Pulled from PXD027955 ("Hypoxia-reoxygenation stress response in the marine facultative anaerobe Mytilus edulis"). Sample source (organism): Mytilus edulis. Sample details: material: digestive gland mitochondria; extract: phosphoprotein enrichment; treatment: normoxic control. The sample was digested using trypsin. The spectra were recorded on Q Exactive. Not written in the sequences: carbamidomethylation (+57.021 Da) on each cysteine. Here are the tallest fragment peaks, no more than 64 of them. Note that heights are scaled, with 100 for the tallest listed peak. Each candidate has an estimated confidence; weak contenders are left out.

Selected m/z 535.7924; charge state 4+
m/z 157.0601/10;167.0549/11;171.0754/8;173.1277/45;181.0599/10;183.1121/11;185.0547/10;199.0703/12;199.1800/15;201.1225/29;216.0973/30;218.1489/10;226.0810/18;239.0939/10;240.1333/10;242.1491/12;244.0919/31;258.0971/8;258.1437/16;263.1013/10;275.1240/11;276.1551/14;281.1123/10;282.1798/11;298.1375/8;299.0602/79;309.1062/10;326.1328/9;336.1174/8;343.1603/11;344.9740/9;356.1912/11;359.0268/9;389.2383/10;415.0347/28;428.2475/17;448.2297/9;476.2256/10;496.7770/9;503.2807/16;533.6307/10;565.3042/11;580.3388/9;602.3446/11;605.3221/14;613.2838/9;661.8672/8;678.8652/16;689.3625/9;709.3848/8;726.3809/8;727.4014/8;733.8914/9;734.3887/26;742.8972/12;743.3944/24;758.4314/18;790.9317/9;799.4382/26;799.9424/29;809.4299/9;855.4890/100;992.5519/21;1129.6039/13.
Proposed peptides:
#1 NEVSILQNLHHPGVVNLEK (0.99)
Mods: none
Formula: C94H154N28O29
Calculated monoisotopic mass: 2139.1437 Da
Precursor mass error: -1.5 ppm
Observed mass: 2139.140 Da
Residues whose order the peaks leave open: N1-E2, S4-I5, N8-L9, G13-V14, E18-K19
Interpreted peaks: {"y8": 855.4890, "internal SI-CO": 173.1277, "b2": 244.0919, "a2": 216.0973, "internal SI": 201.1225, "y14²⁺ 13C": 799.9424, "y14²⁺": 799.4382, "y13-NH3²⁺": 734.3887, "y9": 992.5519, "b2-H2O": 226.0810, "y7": 758.4314, "y8²⁺": 428.2475, "y4": 503.2807, "y12²⁺": 678.8652, "y2-H2O": 258.1437, "y2": 276.1551, "y10": 1129.6039, "y13²⁺": 742.8972, "internal LQ": 242.1491, "b3": 343.1603, "internal LQN": 356.1912, "internal SI-H2O": 183.1121, "y10²⁺": 565.3042, "y5": 602.3446, "internal HH": 275.1240, "y3": 389.2383, "internal PGVVNL": 580.3388, "b3-NH3": 326.1328, "y9²⁺": 496.7770, "y13-H2O²⁺": 733.8914, "y14-NH3²⁺": 790.9317}